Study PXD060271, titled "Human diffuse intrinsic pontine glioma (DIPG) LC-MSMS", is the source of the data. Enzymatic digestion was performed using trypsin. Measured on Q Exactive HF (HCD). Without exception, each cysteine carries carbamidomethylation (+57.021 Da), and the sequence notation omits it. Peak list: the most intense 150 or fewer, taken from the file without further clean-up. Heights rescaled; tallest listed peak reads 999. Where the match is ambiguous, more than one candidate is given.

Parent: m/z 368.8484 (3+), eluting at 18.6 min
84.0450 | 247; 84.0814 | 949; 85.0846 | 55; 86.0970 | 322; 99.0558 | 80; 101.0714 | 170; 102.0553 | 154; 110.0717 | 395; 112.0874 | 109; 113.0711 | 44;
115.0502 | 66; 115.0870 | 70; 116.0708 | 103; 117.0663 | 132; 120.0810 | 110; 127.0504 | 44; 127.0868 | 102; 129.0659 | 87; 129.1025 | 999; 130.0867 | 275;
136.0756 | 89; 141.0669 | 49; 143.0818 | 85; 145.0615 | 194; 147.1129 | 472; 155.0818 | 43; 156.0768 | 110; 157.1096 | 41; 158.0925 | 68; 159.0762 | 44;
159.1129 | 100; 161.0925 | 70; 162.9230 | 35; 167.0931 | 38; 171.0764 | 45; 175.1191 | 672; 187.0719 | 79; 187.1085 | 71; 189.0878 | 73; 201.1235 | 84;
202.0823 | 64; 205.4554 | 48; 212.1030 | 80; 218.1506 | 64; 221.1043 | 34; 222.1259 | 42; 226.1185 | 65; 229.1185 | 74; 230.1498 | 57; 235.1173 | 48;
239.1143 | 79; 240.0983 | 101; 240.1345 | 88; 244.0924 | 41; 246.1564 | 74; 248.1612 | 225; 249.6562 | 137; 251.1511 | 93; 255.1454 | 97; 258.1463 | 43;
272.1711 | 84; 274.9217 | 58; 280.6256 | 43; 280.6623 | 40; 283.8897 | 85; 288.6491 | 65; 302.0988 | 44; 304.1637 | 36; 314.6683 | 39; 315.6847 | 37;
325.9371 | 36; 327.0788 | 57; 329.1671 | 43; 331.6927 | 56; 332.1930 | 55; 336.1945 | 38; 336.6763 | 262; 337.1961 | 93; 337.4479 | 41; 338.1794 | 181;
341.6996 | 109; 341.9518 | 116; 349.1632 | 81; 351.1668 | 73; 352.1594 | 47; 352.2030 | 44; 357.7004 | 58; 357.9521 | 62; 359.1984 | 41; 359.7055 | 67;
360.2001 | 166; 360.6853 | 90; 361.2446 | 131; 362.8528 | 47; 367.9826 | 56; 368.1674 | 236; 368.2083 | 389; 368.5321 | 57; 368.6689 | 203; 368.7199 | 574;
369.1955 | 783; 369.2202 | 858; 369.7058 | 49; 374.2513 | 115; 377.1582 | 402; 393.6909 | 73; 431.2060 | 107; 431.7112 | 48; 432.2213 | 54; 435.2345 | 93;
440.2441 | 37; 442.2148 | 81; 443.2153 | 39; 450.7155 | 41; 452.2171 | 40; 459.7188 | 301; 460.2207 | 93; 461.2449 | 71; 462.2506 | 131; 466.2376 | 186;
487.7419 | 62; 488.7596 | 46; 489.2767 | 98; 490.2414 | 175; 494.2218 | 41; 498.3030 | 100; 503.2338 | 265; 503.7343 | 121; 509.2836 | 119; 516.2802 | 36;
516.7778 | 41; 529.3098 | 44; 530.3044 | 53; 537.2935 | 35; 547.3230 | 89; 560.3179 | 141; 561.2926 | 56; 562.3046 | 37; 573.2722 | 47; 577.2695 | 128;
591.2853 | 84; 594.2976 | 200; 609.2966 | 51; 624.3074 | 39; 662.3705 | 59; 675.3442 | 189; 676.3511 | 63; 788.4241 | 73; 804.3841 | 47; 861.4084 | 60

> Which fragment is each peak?
y1 +R at 175.1191 | y2 +A at 246.1564 | y3 +K at 374.2513 | y4 +D at 489.2767 | y5 +A at 560.3179 | y5++ at 280.6623 | y6 +D at 675.3442 | y6++ at 338.1794 | y7 +E at 804.3841 | y8 +G at 861.4084 | y8++ at 431.2060 | y9++ +G at 459.7188 | y10++ +S at 503.2338 | b2 +VS at 187.1085 | y1-H2O at 157.1096 | y1-NH3 at 158.0925 | y6-H2O++ at 329.1671 | y7-H2O++ at 393.6909 | y9-H2O++ at 450.7155 | b3-H2O at 226.1185 | a2 at 159.1129 | immonium E-H2O at 84.0450 | immonium K-NH3 at 84.0814 | immonium E at 102.0553 | immonium R-NH3 at 112.0874 | immonium K-NH3 13C at 85.0846 | y8++ 13C at 431.7112 | y9++ 13C at 460.2207 | y10++ 13C at 503.7343 | y6 13C at 676.3511

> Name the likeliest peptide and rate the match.
VSGGEDADKAR (confident)

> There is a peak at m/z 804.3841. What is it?
Assignment for m/z 804.3841: y7, i.e. the last 7 residues (EDADKAR), charge 1+.

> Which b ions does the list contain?
b2.

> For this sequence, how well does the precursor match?
Compared with the calculated m/z (368.8475), the error amounts to +2.4 ppm.